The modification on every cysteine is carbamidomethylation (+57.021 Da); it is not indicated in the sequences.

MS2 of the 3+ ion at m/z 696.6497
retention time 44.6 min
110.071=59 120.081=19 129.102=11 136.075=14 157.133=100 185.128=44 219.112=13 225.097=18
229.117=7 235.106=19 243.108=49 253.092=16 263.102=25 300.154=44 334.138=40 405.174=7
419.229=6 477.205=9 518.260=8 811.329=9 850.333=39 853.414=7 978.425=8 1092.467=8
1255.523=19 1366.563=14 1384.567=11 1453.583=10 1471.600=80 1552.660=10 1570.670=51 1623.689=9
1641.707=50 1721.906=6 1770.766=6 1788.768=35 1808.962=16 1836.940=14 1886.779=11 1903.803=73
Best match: ALDFAVSEYNKGSNDAYHS
Posterior probability: 0.99
Modified residues: none | Molecular formula: C91H130N24O33 | Error: +1.9 ppm | Explained intensity: 91% | Protein match: Cystatin-C (Cst3, P21460) | Position in protein: 46-64 | Measured neutral mass: 2086.927 Da
Labelled peaks: 110.071 = H immonium, 120.081 = F immonium, 136.075 = Y immonium, 157.133 = a2, 185.128 = b2, 219.112 = int. FA, 225.097 = y2-H2O, 229.117 = int. LD, 235.106 = int. AY, 243.108 = y2, 263.102 = int. DF, 300.154 = b3, 334.138 = int. DFA, 477.205 = y4, 518.260 = b5, 850.333 = y8, 978.425 = y9, 1092.467 = y10, 1255.523 = y11, 1366.563 = y12-H2O, 1384.567 = y12, 1453.583 = y13-H2O, 1471.600 = y13, 1552.660 = y14-H2O, 1570.670 = y14, 1623.689 = y15-H2O, 1641.707 = y15, 1770.766 = y16-H2O, 1788.768 = y16, 1886.779 = y17-NH3, 1903.803 = y17

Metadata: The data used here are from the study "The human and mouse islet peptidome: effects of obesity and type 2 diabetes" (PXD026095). Organisms in this study: Homo sapiens and Mus musculus. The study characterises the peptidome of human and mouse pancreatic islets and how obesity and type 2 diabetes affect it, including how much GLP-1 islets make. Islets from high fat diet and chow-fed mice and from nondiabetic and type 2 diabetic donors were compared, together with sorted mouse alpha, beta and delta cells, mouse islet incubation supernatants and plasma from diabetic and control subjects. Proteolytic digestion was not part of the sample preparation. Instrument | Q Exactive.